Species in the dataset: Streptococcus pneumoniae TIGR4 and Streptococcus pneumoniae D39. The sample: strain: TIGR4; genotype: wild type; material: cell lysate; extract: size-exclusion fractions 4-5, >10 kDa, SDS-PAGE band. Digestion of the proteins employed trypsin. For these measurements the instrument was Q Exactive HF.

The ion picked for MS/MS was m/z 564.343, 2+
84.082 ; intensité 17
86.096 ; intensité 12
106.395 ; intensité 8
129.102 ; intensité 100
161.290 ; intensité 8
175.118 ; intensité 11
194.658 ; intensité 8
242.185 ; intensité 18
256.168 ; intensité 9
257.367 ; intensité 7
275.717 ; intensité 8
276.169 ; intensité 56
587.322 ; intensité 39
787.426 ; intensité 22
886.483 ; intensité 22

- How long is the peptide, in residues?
  10 residues long.

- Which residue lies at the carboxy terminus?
  The residue is arginine (R).

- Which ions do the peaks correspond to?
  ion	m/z
y1 +R	175.118
y2 +T	276.169
y5 +PVD	587.322
y7 +TV	787.426
y8 +V	886.483
b2 +IK	242.185
K-17 immonium	84.082
L/I immonium	86.096

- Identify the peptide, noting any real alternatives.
  IKVTVPVDTR
Reliability: 0.99

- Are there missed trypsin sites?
  The enzyme failed to cut after K2, giving a count of 1.

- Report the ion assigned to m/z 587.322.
  m/z 587.322 is due to y5, that is, the last 5 residues (PVDTR), charge 1+.

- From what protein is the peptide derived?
  Capsular polysaccharide biosynthesis protein CpsC (cpsC, Q97SJ6, Streptococcus pneumoniae), residues 112 to 121.